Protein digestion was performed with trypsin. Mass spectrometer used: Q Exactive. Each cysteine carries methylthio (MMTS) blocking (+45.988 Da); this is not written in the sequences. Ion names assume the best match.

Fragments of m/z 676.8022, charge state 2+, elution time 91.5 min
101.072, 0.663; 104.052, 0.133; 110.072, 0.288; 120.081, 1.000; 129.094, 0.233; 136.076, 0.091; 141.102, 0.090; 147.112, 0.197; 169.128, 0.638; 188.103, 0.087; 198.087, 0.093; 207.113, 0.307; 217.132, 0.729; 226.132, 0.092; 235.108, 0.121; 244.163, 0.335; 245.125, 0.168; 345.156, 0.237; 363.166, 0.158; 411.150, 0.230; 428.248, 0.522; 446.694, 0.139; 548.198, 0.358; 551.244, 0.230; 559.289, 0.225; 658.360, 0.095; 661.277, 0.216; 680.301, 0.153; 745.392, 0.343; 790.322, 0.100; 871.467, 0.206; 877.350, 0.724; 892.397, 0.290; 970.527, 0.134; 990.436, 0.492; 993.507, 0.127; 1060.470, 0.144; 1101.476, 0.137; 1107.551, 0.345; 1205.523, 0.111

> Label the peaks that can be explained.
147.112,y1 +K
548.198,y4 +HCD
661.277,y5 +L
790.322,y6 +E
877.350,y7 +S
990.436,y8 +L
1205.523,y10 +SQ
235.108,b2 +FS
363.166,b3 +Q
1101.476,y9-NH3
551.244,y9-NH3^2
345.156,b3-H2O
207.113,a2
110.072,imm H
120.081,imm F

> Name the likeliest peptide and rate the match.
FSQLSELHCDK - 0.99

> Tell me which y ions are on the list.
y1, y4, y5, y6, y7, y8 and y10.

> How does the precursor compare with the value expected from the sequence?
Expected m/z 676.8023; deviation -0.2 ppm.